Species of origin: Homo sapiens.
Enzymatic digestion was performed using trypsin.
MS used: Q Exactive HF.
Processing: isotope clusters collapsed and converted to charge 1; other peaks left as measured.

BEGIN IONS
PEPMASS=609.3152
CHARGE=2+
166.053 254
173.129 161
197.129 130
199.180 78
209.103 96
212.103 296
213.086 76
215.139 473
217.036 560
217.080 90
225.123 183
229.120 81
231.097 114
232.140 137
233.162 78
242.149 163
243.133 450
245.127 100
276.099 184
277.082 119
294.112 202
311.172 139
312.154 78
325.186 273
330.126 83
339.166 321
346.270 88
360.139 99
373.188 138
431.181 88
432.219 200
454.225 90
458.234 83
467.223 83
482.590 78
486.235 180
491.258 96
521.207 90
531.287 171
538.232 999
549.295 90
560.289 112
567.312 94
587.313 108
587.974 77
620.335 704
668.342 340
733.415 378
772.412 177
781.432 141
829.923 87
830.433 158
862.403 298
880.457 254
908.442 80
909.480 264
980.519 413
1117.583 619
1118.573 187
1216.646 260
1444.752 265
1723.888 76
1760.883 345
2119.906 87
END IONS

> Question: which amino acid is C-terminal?
M (methionine).

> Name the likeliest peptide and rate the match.
#1 ELIPNIPFQM[Oxidation]	0.99

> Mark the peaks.
y1 at 166.05 | a2 at 215.14 | b2-H2O at 225.12 | b2 at 243.13 | y2-H2O at 276.10 | y2-NH3 at 277.08 | y2 at 294.11 | internal-IPN at 325.19 | internal-PFQ at 373.19 | y4-NH3 at 521.21 | y4 at 538.23 | b5 at 567.31 | y7 at 862.40

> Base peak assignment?
The signal at m/z 538.232 is annotated y4: the last 4 residues (PFQM), charge 1+.

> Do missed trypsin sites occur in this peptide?
The peptide contains none.

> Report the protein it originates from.
Pyruvate carboxylase, mitochondrial (PC, P11498), residues 632 to 641.